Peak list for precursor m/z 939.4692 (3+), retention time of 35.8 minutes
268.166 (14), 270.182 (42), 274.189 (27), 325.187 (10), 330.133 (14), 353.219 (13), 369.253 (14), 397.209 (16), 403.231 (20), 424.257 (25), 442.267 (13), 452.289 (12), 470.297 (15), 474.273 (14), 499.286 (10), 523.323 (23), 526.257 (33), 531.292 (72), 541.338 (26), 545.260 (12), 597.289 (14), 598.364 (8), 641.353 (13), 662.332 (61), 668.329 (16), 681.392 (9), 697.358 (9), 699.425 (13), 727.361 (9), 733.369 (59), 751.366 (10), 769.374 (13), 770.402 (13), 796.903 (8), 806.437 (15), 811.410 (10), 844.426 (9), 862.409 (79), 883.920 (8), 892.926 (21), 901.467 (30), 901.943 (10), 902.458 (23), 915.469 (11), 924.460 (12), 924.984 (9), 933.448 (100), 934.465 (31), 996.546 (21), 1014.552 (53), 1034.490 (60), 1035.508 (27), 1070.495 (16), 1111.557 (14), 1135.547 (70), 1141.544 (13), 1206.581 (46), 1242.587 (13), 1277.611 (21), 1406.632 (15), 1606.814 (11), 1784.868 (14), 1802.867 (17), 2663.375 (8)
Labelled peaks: 274.189 -> y2, 403.231 -> y3, 474.273 -> y4, 531.292 -> y5, 662.332 -> y6, 733.369 -> y7, 862.409 -> y8, 933.448 -> y9, 1034.490 -> y10, 1135.547 -> y11, 1206.581 -> y12, 1277.611 -> y13, 1802.867 -> y18, 901.943 -> y18++, 270.182 -> b3, 369.253 -> b4, 470.297 -> b5, 541.338 -> b6, 598.364 -> b7, 901.467 -> b10, 1014.552 -> b11, 1784.868 -> y18-H2O, 892.926 -> y18-H2O++, 452.289 -> b5-H2O, 523.323 -> b6-H2O, 681.392 -> b8-H2O, 996.546 -> b11-H2O, 268.166 -> int PVA, 330.133 -> int AEE, 397.209 -> int PVAE, 526.257 -> int PVAEE, 597.289 -> int PVAEEA
Putative peptide: VAVVTAGTSDIPVAEEAATTAEAMGAEVR [0.99]
Mods: none
Formula: C118H198N32O45S
Monoisotopic mass: 2815.3910 Da
Mass error: -1.8 ppm
Matched intensity: 71%
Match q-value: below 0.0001
Protein's organism: Myxococcus xanthus
Measured neutral mass: 2815.386 Da
Residues the ladder does not order: V1-V3, T8-D10, P12-E16, V28-R29

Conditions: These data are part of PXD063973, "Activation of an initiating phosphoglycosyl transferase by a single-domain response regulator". In terms of species, the sample is from Myxococcus xanthus DK 1622. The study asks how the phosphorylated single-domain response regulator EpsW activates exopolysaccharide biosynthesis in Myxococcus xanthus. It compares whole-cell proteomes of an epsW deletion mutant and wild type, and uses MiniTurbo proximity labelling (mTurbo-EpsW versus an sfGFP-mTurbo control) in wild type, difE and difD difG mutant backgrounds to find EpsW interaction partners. Enzyme used for proteolysis: trypsin. These are HCD spectra acquired on Orbitrap Exploris 480.